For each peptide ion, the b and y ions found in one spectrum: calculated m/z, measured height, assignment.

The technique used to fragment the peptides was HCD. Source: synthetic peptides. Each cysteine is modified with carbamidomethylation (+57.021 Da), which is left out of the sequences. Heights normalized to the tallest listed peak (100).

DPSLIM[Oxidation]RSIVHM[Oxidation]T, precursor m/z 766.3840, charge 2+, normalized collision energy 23
267.101 6 y2
404.160 20 y3
413.203 1 b4
503.228 6 y4
633.337 16 b11++
660.344 3 y11++
706.855 23 b12++
708.871 100 y12++
1006.481 1 y8
1029.540 4 b9
1119.565 2 y9
1128.608 11 b10
1265.667 3 b11

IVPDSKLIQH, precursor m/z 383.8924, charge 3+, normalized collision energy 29
156.077 100 y1
213.160 19 b2
284.135 12 y2
319.703 2 y5++
363.219 16 y6++
397.219 13 y3
420.732 15 y7++
469.259 82 y8++
510.303 15 y4
638.398 5 y5
725.430 17 y6
840.457 16 y7

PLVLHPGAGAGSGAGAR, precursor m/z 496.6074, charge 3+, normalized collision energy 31
175.119 12 y1
211.144 38 b2
280.681 4 b5++
303.178 11 y3
310.213 24 b3
329.208 2 b6++
352.178 2 y9++
357.719 15 b7++
374.215 5 y4
393.237 7 b8++
416.207 3 y11++
421.748 11 b9++
423.297 11 b4
431.236 23 y5
457.266 11 b10++
464.733 91 y12++
485.777 4 b11++
518.268 16 y6
533.263 25 y13++
560.355 29 b5
575.290 46 y7
589.805 6 y14++
639.339 49 y15++
646.327 16 y8
695.881 43 y16++
703.348 38 y9
774.385 25 y10
831.407 35 y11
842.488 2 b9
928.460 100 y12
1065.518 3 y13

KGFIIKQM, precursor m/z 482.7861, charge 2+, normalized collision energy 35
150.058 100 y1
186.124 28 b2
278.117 60 y2
333.192 28 b3
344.231 8 b6++
406.212 80 y3
408.261 36 b7++
446.276 72 b4
519.296 32 y4
559.360 96 b5
632.380 12 y5
687.455 88 b6
779.448 12 y6
815.514 4 b7
836.470 20 y7

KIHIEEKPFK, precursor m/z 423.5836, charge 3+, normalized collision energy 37
147.113 50 y1
196.121 3 y3++
242.186 8 b2
294.181 43 y2
324.689 5 y5++
379.245 23 b3
391.234 100 y3
492.329 3 b4
514.282 15 y8++
519.329 15 y4
648.372 8 y5
750.414 3 b6
777.414 15 y6
890.498 10 y7

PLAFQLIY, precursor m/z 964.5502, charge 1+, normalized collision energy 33
182.081 3 y1
211.144 42 b2
282.181 100 b3
295.165 5 y2
429.250 42 b4
557.308 88 b5
670.392 91 b6
783.476 13 b7

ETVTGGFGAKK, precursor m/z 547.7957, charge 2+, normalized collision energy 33
147.113 9 y1
231.098 25 b2
275.208 15 y2
330.166 3 b3
332.692 3 y7++
346.245 5 y3
383.216 24 y8++
403.266 15 y4
431.214 2 b4
432.751 11 y9++
483.274 5 y10++
550.335 8 y5
607.356 19 y6
664.378 76 y7
765.425 100 y8
864.494 31 y9
965.541 2 y10

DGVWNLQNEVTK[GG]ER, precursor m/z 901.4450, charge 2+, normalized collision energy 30
173.056 4 b2
175.119 16 y1
272.124 37 b3
304.162 22 y2
458.203 21 b4
546.299 18 y3
572.246 15 b5
615.826 5 y9++
647.347 49 y4
672.847 8 y10++
685.330 25 b6
746.416 36 y5
765.887 16 y11++
813.389 5 b7
875.458 32 y6
989.501 88 y7
1056.474 5 b9
1117.560 100 y8
1230.644 56 y9
1344.687 53 y10
1530.766 11 y11

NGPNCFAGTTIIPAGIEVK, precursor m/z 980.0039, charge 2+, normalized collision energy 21
147.113 3 y1
246.181 4 y2
269.124 2 b3
375.224 8 y3
383.167 3 b4
543.198 4 b5
545.329 5 y5
616.366 1 y6
690.266 4 b6
713.419 100 y7
761.304 7 b7
826.503 24 y8
894.472 21 y17++
919.373 3 b9
922.982 13 y18++
939.587 9 y9
1020.420 2 b10
1040.635 12 y10
1133.504 9 b11
1141.683 7 y11
1198.704 27 y12
1246.589 33 b12
1269.741 19 y13
1414.678 2 b14
1416.810 8 y14
1576.840 3 y15
1584.784 3 b16
1713.827 1 b17
1812.895 1 b18

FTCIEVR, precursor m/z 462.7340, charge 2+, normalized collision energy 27
175.119 6 y1
249.123 19 b2
274.187 8 y2
338.676 19 y5++
389.200 13 y6++
403.230 24 y3
409.154 3 b3
516.314 35 y4
676.345 100 y5
777.392 30 y6

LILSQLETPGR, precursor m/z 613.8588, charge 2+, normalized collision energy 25
227.175 81 b2
232.140 1 y2
329.193 41 y3
340.259 22 b3
400.717 8 y7++
427.292 8 b4
430.241 36 y4
444.233 6 y8++
500.775 42 y9++
555.350 15 b5
557.317 6 y10++
559.283 48 y5
668.434 12 b6
672.367 50 y6
797.477 7 b7
800.426 28 y7
887.458 83 y8
898.524 8 b8
1000.542 100 y9
1113.626 2 y10

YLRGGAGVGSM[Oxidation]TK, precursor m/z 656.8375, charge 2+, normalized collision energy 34
147.113 70 y1
248.160 100 y2
277.155 11 b2
387.716 9 b8++
395.196 19 y3
416.227 15 b9++
433.256 26 b3
459.743 16 b10++
482.228 15 y4
490.277 3 b4
518.764 11 y11++
533.261 3 b11++
539.249 30 y5
547.299 5 b5
575.306 10 y12++
583.785 5 b12++
618.336 15 b6
638.318 7 y6
675.357 32 b7
695.339 9 y7
774.426 64 b8
823.398 3 y9
831.447 58 b9
880.419 16 y10
918.479 58 b10
1036.520 7 y11
1065.515 30 b11
1166.562 17 b12

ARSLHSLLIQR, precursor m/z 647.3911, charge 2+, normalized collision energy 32
175.119 100 y1
228.146 23 b2
283.164 3 b5++
303.178 14 y2
315.178 11 b3
326.680 13 b6++
383.222 28 b7++
416.262 14 y3
428.262 8 b4
433.764 21 y7++
439.764 37 b8++
496.306 9 b9++
529.346 11 y4
533.822 9 y9++
560.335 12 b10++
565.320 15 b5
611.873 7 y10++
642.430 15 y5
652.353 8 b6
729.462 53 y6
765.437 15 b7
866.521 42 y7
878.521 35 b8
979.605 16 y8
991.605 33 b9
1066.637 50 y9
1119.663 41 b10

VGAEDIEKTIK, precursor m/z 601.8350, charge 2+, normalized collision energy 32
147.113 40 y1
157.097 50 b2
228.134 27 b3
260.197 12 y2
357.177 10 b4
361.245 15 y3
366.237 1 y6++
423.750 8 y7++
472.204 10 b5
488.271 19 y8++
489.340 20 y4
523.790 43 y9++
552.301 100 y10++
618.382 28 y5
714.330 4 b7
731.466 24 y6
842.425 3 b8
846.493 49 y7
943.473 10 b9
975.536 28 y8
1046.573 17 y9
1056.557 3 b10
1103.594 33 y10